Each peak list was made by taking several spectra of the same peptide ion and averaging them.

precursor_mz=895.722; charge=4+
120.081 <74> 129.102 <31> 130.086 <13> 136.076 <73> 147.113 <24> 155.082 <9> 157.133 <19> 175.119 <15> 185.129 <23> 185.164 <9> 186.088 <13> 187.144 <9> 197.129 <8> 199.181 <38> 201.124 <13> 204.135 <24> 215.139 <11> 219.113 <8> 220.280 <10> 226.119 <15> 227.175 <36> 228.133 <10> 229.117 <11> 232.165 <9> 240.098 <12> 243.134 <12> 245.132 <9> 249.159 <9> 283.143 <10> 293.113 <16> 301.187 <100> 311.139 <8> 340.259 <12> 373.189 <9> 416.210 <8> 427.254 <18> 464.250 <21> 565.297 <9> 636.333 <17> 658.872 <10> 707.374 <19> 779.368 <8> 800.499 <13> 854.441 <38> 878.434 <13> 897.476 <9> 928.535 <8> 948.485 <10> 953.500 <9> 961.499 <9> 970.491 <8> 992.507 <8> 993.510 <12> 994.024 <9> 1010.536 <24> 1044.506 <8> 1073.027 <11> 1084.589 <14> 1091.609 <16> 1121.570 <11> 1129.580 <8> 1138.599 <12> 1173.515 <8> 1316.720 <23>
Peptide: IILMNN(deam)EALGLVHQQQSLFYKQGVFAATYPGK [low] or IILMN(deam)NEALGLVHQQQSLFYKQGVFAATYPGK [low]
The site of the modification is ambiguous.
Peak labels (best match):
120.081 <74>(imm. F) 129.102 <31>(y1-H2O) 130.086 <13>(y1-NH3) 136.076 <73>(imm. Y) 147.113 <24>(y1) 155.082 <9>(int(PG)) 157.133 <19>(int(AL-CO)) 175.119 <15>(unassigned) 185.129 <23>(int(AL)) 185.164 <9>(unassigned) 186.088 <13>(int(QG)) 187.144 <9>(unassigned) 197.129 <8>(unassigned) 199.181 <38>(a2) 201.124 <13>(int(SL)) 204.135 <24>(y2) 215.139 <11>(unassigned) 219.113 <8>(int(FA)) 220.280 <10>(unassigned) 226.119 <15>(unassigned) 227.175 <36>(b2) 228.133 <10>(unassigned) 229.117 <11>(unassigned) 232.165 <9>(unassigned) 240.098 <12>(unassigned) 243.134 <12>(unassigned) 245.132 <9>(int(LM)) 249.159 <9>(unassigned) 283.143 <10>(int(FY-CO)) 293.113 <16>(unassigned) 301.187 <100>(y3) 311.139 <8>(int(FY)) 340.259 <12>(b3) 373.189 <9>(unassigned) 416.210 <8>(unassigned) 427.254 <18>(unassigned) 464.250 <21>(y4) 565.297 <9>(y5) 636.333 <17>(y6) 658.872 <10>(unassigned) 707.374 <19>(y7) 779.368 <8>(unassigned) 800.499 <13>(unassigned) 854.441 <38>(y8) 878.434 <13>(unassigned) 897.476 <9>(unassigned) 928.535 <8>(unassigned) 948.485 <10>(unassigned) 953.500 <9>(y9) 961.499 <9>(unassigned) 970.491 <8>(unassigned) 992.507 <8>(y10-H2O) 993.510 <12>(y10-NH3) 994.024 <9>(b18-NH3 2+) 1010.536 <24>(y10) 1044.506 <8>(unassigned) 1073.027 <11>(unassigned) 1084.589 <14>(unassigned) 1091.609 <16>(unassigned) 1121.570 <11>(y11-NH3) 1129.580 <8>(unassigned) 1138.599 <12>(y11) 1173.515 <8>(unassigned) 1316.720 <23>(unassigned)

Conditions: The material is from Escherichia coli. Ion dissociation was performed by HCD.